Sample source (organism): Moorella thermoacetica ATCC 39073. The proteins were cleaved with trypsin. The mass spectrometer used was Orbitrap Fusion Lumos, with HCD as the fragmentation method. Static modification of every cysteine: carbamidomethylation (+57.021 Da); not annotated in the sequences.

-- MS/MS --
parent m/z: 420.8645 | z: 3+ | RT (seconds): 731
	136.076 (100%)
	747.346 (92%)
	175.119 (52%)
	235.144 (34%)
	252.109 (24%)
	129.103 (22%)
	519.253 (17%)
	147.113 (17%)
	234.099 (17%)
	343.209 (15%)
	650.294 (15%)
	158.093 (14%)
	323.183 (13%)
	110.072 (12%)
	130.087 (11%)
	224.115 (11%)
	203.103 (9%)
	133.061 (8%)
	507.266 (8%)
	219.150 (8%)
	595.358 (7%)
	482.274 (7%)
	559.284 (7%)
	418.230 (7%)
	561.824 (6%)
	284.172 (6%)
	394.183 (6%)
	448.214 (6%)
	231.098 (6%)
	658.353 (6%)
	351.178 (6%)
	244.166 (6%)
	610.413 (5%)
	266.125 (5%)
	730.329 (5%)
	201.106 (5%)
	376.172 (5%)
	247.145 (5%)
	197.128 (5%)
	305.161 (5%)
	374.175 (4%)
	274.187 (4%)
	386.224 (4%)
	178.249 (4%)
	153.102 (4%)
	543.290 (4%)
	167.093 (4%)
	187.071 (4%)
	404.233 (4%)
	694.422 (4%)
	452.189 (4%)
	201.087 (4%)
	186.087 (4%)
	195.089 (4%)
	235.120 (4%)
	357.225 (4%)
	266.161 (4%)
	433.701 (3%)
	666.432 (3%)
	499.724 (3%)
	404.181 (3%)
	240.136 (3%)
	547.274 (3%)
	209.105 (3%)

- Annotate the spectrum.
  175.119 → y1+ +R
448.214 → y4+ +GSE
519.253 → y5+ +A
650.294 → y6+ +M
747.346 → y7+ +P
374.175 → y7++
499.724 → y10++ +GGH
158.093 → y1-NH3+
433.701 → y8-H2O++
235.144 → a2+
167.093 → internal GH-CO
195.089 → internal GH
235.120 → internal HP
252.109 → internal GGH
351.178 → internal VGGH
110.072 → imm. H
136.076 → imm. Y

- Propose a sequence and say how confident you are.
  YVGGHPMAGSER, 99%